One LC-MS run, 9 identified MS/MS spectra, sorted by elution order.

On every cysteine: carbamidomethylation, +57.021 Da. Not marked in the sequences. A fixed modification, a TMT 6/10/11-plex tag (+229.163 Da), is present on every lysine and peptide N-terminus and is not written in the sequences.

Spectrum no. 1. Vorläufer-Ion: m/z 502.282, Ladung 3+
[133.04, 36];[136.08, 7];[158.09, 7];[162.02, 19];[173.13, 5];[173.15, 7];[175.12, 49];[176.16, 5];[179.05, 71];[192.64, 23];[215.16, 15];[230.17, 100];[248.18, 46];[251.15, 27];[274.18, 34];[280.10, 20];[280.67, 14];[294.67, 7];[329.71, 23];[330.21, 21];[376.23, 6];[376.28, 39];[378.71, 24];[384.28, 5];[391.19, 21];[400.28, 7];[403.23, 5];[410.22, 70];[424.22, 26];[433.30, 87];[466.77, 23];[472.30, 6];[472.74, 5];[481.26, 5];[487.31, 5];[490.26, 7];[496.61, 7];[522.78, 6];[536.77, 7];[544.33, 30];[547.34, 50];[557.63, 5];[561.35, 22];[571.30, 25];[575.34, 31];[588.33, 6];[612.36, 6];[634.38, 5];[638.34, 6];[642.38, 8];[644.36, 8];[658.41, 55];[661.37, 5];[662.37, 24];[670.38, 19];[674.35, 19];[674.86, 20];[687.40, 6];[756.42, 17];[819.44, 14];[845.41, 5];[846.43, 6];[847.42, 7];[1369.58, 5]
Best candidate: RDSVCPQGK
Confidence in the match: 99%
Calculated monoisotopic mass: 1503.8233 Da | Precursor neutral mass: 1503.824 Da | Residues the ladder does not order: R1-D2
Peak annotations: 230.17 = cleaved tag; 433.30 = y2; 658.41 = y4; 376.28 = y1; 133.04 = immonium C(cam); 544.33 = y3-NH3; 251.15 = b2²⁺; 424.22 = b5²⁺; 571.30 = b3-NH3; 329.71 = y4²⁺; 561.35 = y3; 670.38 = b4-NH3; 819.44 = a5; 294.67 = b3²⁺; 847.42 = b5; 536.77 = b7²⁺; 496.61 = precursor-NH3³⁺; 588.33 = b3; 687.40 = b4; 472.74 = b6²⁺

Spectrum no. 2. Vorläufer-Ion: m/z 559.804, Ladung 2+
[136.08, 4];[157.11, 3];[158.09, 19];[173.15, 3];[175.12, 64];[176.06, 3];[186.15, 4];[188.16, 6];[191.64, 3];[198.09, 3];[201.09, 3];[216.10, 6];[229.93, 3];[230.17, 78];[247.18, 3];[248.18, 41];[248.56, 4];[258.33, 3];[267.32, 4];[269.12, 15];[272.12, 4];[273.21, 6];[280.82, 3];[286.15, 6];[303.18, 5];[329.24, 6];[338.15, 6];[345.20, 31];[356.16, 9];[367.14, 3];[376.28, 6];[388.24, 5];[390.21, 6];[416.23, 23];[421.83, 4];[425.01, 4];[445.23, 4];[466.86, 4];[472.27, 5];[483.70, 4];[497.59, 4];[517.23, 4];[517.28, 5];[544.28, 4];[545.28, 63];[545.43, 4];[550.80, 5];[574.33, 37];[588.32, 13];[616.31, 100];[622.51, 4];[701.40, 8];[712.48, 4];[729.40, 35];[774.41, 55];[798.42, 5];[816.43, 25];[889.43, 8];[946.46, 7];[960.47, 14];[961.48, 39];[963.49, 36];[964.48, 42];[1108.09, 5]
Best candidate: DAEALSQR
Confidence in the match: 99%
Calculated monoisotopic mass: 1117.5930 Da | Precursor neutral mass: 1117.593 Da | Residues the ladder does not order: none
Peak annotations: 616.31 = b4; 230.17 = cleaved tag; 175.12 = y1; 545.28 = b3; 774.41 = y7; 574.33 = y5; 729.40 = b5; 345.20 = b1; 816.43 = b6; 416.23 = b2; 158.09 = y1-NH3; 588.32 = a4; 701.40 = a5; 216.10 = internal SQ; 286.15 = y2-NH3; 390.21 = y3; 388.24 = a2; 798.42 = b6-H2O; 303.18 = y2; 517.28 = a3; 550.80 = precursor-H2O²⁺; 272.12 = internal AEA; 198.09 = internal SQ-H2O; 157.11 = y1-H2O; 201.09 = internal AE

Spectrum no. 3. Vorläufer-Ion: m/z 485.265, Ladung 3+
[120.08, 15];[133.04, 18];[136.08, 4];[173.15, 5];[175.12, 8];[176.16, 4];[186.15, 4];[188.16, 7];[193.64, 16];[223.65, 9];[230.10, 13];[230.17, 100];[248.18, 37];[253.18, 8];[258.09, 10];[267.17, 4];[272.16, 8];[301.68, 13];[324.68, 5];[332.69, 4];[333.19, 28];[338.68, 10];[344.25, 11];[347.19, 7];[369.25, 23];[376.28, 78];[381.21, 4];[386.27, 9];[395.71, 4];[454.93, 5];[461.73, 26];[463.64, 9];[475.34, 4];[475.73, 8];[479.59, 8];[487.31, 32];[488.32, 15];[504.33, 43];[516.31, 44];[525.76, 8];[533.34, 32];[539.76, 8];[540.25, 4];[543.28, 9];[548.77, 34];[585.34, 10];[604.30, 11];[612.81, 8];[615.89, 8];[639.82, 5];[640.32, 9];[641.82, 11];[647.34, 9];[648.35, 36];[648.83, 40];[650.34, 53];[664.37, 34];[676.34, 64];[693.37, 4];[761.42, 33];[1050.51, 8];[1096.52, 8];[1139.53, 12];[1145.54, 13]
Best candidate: RFCPCQK
Confidence in the match: 99%
Calculated monoisotopic mass: 1452.7736 Da | Precursor neutral mass: 1452.773 Da | Residues the ladder does not order: none
Peak annotations: 230.17 = cleaved tag; 376.28 = y1; 676.34 = b3-NH3; 516.31 = b2-NH3; 504.33 = y2; 664.37 = y3; 761.42 = y4; 487.31 = y2-NH3; 533.34 = b2; 133.04 = immonium C(cam); 193.64 = b1²⁺; 120.08 = immonium F; 230.10 = internal CP-CO; 258.09 = internal CP; 338.68 = b3-NH3²⁺; 647.34 = y3-NH3; 386.27 = b1; 479.59 = precursor-NH3³⁺; 475.73 = b5²⁺; 539.76 = b6²⁺; 347.19 = b3²⁺; 332.69 = y3²⁺; 693.37 = b3; 381.21 = y4²⁺; 395.71 = b4²⁺; 267.17 = b2²⁺

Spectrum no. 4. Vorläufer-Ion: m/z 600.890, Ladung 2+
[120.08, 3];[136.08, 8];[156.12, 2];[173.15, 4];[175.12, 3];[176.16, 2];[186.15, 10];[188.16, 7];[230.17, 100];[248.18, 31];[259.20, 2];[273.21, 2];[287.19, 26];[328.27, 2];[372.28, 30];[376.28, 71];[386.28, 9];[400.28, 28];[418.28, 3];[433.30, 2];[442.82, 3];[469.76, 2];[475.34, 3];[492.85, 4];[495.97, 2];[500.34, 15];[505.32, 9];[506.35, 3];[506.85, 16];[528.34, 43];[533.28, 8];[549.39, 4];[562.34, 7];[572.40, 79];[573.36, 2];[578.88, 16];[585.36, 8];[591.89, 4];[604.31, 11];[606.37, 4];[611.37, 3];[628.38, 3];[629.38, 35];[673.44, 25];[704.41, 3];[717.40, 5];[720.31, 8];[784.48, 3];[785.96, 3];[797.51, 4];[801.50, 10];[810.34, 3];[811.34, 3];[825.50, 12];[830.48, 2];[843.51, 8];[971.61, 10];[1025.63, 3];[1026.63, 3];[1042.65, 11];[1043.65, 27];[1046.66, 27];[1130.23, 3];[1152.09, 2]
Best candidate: GLQTPVK
Confidence in the match: 99%
Calculated monoisotopic mass: 1199.7644 Da | Precursor neutral mass: 1199.765 Da | Residues the ladder does not order: none
Peak annotations: 230.17 = cleaved tag; 572.40 = y3; 376.28 = y1; 528.34 = b3; 629.38 = b4; 372.28 = a2; 400.28 = b2; 287.19 = b1; 673.44 = y4; 500.34 = a3; 825.50 = b6; 801.50 = y5; 591.89 = precursor-H2O²⁺; 797.51 = a6; 475.34 = y2; 611.37 = b4-H2O; 784.48 = y5-NH3; 259.20 = a1

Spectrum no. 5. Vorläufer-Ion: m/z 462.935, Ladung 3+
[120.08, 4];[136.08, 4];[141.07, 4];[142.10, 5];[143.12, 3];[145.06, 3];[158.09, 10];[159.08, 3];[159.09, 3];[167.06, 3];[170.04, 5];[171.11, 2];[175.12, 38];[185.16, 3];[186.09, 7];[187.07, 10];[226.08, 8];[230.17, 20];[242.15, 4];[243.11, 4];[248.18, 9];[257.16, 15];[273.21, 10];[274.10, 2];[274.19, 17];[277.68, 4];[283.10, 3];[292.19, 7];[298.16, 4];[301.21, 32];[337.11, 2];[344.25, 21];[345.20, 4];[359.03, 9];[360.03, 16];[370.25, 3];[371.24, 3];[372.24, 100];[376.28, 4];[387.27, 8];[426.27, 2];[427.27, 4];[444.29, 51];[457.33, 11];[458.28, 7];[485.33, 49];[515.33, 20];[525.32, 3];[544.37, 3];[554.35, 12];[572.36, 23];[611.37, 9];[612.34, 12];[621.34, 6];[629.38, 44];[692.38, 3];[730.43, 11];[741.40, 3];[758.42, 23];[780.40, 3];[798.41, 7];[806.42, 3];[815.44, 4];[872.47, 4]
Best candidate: AAISGENAGLVR
Confidence in the match: 99%
Calculated monoisotopic mass: 1385.7830 Da | Precursor neutral mass: 1385.783 Da | Residues the ladder does not order: none
Peak annotations: 372.24 = b2; 444.29 = y4; 485.33 = b3; 629.38 = b5; 175.12 = y1; 301.21 = b1; 758.42 = b6; 572.36 = b4; 344.25 = a2; 515.33 = y5; 230.17 = cleaved tag; 274.19 = y2; 257.16 = y2-NH3; 554.35 = b4-H2O; 612.34 = y6-NH3; 730.43 = a6; 457.33 = a3; 273.21 = a1; 158.09 = y1-NH3; 187.07 = internal GE; 611.37 = b5-H2O; 387.27 = y3; 186.09 = internal NA; 798.41 = y8-NH3; 243.11 = internal NAG; 815.44 = y8; 872.47 = b7; 242.15 = internal AGL; 427.27 = y4-NH3; 145.06 = internal SG; 159.08 = internal GE-CO; 544.37 = a4; 143.12 = internal GL-CO; 370.25 = y3-NH3; 274.10 = internal SGE; 171.11 = internal GL

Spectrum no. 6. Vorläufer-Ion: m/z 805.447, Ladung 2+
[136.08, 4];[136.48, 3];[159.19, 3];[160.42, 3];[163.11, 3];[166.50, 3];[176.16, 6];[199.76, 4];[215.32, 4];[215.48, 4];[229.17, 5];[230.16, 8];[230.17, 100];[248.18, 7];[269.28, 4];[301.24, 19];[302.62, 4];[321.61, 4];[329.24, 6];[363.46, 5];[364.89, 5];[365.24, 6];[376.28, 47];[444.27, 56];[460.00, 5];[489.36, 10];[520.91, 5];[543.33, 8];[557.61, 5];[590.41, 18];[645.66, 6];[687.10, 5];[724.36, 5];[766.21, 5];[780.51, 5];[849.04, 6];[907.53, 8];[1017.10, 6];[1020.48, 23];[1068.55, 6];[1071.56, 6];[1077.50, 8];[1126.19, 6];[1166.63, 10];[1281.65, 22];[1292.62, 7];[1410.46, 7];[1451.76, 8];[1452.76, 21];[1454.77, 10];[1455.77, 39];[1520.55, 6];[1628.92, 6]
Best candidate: VDVCSTETLK
Confidence in the match: 99%
Calculated monoisotopic mass: 1608.8799 Da | Precursor neutral mass: 1608.879 Da | Residues the ladder does not order: S5-E7
Peak annotations: 230.17 = cleaved tag; 444.27 = b2; 376.28 = y1; 1020.48 = b7; 1281.65 = y9; 301.24 = a1; 590.41 = y3; 489.36 = y2; 1166.63 = y8; 907.53 = y6; 543.33 = b3; 329.24 = b1

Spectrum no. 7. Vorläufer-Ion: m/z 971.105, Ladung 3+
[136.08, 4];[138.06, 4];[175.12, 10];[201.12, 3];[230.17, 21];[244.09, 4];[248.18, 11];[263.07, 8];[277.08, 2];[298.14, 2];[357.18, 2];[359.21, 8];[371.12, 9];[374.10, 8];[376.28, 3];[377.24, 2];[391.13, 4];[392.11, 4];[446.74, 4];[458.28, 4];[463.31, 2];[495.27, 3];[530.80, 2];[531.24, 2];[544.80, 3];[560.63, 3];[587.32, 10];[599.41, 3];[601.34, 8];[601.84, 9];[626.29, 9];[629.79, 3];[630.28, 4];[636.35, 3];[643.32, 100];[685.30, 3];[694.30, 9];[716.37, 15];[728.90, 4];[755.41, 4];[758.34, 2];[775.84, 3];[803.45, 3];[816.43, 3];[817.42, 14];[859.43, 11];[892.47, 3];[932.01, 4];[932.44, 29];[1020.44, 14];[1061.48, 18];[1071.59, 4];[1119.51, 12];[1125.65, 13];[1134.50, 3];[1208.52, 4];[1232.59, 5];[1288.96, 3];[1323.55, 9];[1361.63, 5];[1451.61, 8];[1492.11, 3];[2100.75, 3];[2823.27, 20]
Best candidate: EVEETDEM(ox)DQVELVDFDPNQER
Confidence in the match: 99%
Calculated monoisotopic mass: 2910.2916 Da | Precursor neutral mass: 2910.293 Da | Residues the ladder does not order: D15-F16, P18-E21
Peak annotations: 643.32 = y5; 932.44 = b6; 230.17 = cleaved tag; 1061.48 = b7; 716.37 = b4; 817.42 = b5; 1020.44 = y8; 1119.51 = y9; 587.32 = b3; 175.12 = y1; 1323.55 = b9; 626.29 = y5-NH3; 263.07 = internal M(ox)D; 374.10 = internal DEM(ox)-H2O; 359.21 = b1; 1451.61 = b10; 1361.63 = y11; 1232.59 = y10; 244.09 = internal DQ; 1208.52 = b8; 392.11 = internal DEM(ox); 458.28 = b2; 391.13 = internal M(ox)DQ; 758.34 = y6; 357.18 = internal QVE; 277.08 = internal EM(ox)

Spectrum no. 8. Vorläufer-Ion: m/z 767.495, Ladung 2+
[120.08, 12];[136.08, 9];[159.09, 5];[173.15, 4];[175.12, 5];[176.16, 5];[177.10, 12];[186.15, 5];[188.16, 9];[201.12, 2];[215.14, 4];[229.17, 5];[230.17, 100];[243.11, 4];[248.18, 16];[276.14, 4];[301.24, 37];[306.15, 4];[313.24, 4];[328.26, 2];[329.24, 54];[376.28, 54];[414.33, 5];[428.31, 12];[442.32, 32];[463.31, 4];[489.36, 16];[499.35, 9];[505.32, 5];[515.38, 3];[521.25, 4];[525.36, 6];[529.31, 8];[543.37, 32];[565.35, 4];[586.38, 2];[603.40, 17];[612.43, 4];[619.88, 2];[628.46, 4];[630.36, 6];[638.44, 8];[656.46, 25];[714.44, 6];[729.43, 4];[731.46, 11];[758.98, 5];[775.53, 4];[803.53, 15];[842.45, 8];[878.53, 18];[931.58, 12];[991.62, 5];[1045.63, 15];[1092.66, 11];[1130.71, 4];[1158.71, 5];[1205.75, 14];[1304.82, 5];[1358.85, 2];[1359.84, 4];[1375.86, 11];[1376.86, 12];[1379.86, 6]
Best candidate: VLTLFQNIK
Confidence in the match: 99%
Calculated monoisotopic mass: 1532.9696 Da | Precursor neutral mass: 1532.975 Da | Residues the ladder does not order: none
Peak annotations: 230.17 = cleaved tag; 329.24 = b1; 376.28 = y1; 301.24 = a1; 543.37 = b3; 442.32 = b2; 656.46 = b4; 878.53 = y5; 603.40 = y3; 489.36 = y2; 803.53 = b5; 1045.63 = b7; 1205.75 = y8; 120.08 = immonium F; 931.58 = b6; 731.46 = y4; 1092.66 = y7; 638.44 = b4-H2O; 525.36 = b3-H2O; 714.44 = y4-NH3; 991.62 = y6; 758.98 = precursor-NH3²⁺; 1158.71 = b8; 414.33 = a2; 215.14 = internal LT; 775.53 = a5; 276.14 = internal FQ; 243.11 = internal QN; 628.46 = a4; 515.38 = a3; 586.38 = y3-NH3

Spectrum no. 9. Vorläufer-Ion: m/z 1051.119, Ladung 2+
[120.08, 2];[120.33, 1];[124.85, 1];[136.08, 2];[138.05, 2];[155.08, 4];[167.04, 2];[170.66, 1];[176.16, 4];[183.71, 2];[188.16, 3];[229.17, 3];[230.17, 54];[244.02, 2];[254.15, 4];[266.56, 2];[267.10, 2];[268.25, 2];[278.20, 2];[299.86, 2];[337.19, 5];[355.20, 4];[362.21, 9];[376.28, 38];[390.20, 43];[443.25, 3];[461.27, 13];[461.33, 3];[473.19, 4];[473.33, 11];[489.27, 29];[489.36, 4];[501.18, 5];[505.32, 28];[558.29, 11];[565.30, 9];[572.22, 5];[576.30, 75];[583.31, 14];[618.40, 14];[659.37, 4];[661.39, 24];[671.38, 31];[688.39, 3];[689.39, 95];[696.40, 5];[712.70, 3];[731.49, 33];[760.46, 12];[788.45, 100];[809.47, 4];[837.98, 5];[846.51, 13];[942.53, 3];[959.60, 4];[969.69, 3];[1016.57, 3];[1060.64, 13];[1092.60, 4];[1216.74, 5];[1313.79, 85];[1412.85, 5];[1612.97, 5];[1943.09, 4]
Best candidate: CVSLVPGVTLDLIEK
Confidence in the match: 99%
Calculated monoisotopic mass: 2100.2270 Da | Precursor neutral mass: 2100.223 Da | Residues the ladder does not order: none
Peak annotations: 788.45 = b5; 689.39 = b4; 1313.79 = y10; 576.30 = b3; 230.17 = cleaved tag; 390.20 = b1; 376.28 = y1; 731.49 = y4; 671.38 = b4-H2O; 489.27 = b2; 505.32 = y2; 661.39 = a4; 583.31 = internal PGVTLD; 618.40 = y3; 461.27 = a2; 1060.64 = y7; 846.51 = y5; 760.46 = a5; 558.29 = b3-H2O; 362.21 = a1; 1216.74 = y9; 1612.97 = y13; 1412.85 = y11; 355.20 = internal PGVT; 254.15 = internal VPG; 959.60 = y6; 155.08 = internal PG; 443.25 = internal TLDL; 942.53 = b7

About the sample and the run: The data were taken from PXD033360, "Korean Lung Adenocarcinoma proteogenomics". The sample analysed here came from Homo sapiens. Cryo-pulverized tissue lysed in 8 M urea, reduced, alkylated, LysC/trypsin digested, TMT 10-plex labelled, high-pH reversed-phase fractionated (24 fractions), nanoLC C18 50 cm, 180 min gradient, Q Exactive DDA HCD. Sample details: material: lung tissue; clinical group: never-smoker lung adenocarcinoma without EGFR or ALK alteration; extract: tryptic peptides, high-pH reversed-phase fraction, global proteome; fraction: 13. Proteolysis: trypsin. Instrument = Q Exactive; fragmentation = HCD.